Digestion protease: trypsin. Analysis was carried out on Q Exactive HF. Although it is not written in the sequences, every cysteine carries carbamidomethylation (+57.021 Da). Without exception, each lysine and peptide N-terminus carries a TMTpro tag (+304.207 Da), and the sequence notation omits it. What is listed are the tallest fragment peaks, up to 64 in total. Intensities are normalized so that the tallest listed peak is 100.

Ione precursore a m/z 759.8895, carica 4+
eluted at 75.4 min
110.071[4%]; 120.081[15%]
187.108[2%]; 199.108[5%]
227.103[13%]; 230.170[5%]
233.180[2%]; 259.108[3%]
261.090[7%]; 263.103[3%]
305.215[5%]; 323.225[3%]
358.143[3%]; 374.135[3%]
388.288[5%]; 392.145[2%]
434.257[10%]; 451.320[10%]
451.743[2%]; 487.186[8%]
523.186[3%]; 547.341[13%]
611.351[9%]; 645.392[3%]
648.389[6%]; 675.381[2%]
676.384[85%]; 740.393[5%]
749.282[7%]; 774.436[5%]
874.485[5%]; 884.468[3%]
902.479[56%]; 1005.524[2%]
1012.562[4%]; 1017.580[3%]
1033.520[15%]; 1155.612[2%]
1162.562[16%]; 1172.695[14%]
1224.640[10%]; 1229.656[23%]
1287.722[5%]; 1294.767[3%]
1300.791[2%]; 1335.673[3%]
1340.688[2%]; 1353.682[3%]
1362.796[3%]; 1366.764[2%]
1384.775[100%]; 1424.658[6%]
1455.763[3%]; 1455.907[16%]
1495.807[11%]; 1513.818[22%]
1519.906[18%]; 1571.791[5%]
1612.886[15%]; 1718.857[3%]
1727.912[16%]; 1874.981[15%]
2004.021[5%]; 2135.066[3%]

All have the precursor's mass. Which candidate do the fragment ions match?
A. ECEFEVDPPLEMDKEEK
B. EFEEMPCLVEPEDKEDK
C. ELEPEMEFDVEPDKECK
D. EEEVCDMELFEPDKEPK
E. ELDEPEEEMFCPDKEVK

C, sequence ELEPEMEFDVEPDKECK. The matched b and y ions number 2 for A, 2 for B, 19 for C, 2 for D and 3 for E.

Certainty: very strong
Explained peaks: 120.081 F immonium, 199.108 internal-EP-CO, 227.103 internal-EP, 261.090 internal-EM, 263.103 internal-FD, 305.215 tag ion, 358.143 internal-PEM, 374.135 internal-EFD-H2O, 392.145 internal-EFD, 434.257 b1, 451.320 y1, 487.186 internal-EPEM, 523.186 internal-MEFD, 547.341 b2, 611.351 y2, 645.392 internal-PDK, 648.389 a3, 676.384 b3, 740.393 y3, 749.282 internal-PEMEFD, 774.436 internal-EPDK, 874.485 a5, 884.468 b5-H2O, 902.479 b5, 1005.524 a6, 1033.520 b6, 1162.562 b7, 1172.695 y4, 1287.722 y5, 1366.764 y6-H2O, 1384.775 y6, 1424.658 b9, 1495.807 y7-H2O, 1513.818 y7, 1612.886 y8, 1727.912 y9, 1874.981 y10, 2004.021 y11, 2135.066 y12